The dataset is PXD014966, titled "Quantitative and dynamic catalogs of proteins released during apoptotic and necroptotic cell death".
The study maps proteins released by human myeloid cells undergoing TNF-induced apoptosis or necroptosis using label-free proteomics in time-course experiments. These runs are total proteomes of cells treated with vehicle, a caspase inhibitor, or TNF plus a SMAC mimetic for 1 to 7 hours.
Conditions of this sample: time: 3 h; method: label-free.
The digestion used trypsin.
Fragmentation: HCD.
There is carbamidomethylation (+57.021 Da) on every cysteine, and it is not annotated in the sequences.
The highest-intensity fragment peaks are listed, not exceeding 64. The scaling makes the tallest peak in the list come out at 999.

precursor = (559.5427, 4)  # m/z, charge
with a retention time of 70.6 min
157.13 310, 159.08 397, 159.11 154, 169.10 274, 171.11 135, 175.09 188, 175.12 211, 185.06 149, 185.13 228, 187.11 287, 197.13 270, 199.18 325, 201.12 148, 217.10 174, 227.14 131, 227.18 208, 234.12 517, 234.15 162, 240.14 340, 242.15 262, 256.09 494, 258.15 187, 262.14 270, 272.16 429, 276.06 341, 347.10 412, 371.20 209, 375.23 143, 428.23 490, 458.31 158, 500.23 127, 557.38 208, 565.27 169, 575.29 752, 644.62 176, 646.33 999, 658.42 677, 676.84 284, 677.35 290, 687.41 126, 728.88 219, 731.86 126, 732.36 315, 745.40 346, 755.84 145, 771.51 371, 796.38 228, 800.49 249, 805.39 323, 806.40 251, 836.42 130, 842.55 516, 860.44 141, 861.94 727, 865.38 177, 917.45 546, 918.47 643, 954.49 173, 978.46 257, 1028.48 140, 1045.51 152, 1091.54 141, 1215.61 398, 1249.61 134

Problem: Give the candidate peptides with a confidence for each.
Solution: AAVSALLEQHGLQGDVAFGHSK
Chance of being right: 0.99

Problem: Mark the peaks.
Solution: y2 (234.15) | internal-AVS-H2O (240.14) | b3 (242.15) | internal-AVS (258.15) | internal-SAL (272.16) | y3 (371.20) | y4 (428.23) | y5 (575.29) | y6 (646.33) | y13++ (676.84) | y13++ isotope (677.35) | y14-H2O++ (731.86) | y14-NH3++ (732.36) | y7 (745.40) | y15-H2O++ (796.38) | y15++ (805.39) | y16++ (861.94) | y9 (917.45) | y10-NH3 (1028.48) | y10 (1045.51) | y12 (1215.61)

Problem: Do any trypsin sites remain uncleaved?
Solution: There are none.

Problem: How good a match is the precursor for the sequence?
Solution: Theoretical m/z = 559.5434, thus error = -1.2 ppm.

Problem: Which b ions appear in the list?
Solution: b3.

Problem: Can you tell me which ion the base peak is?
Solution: mz=646.33; ion=y6; description=the last 6 residues (AFGHSK), charge 1+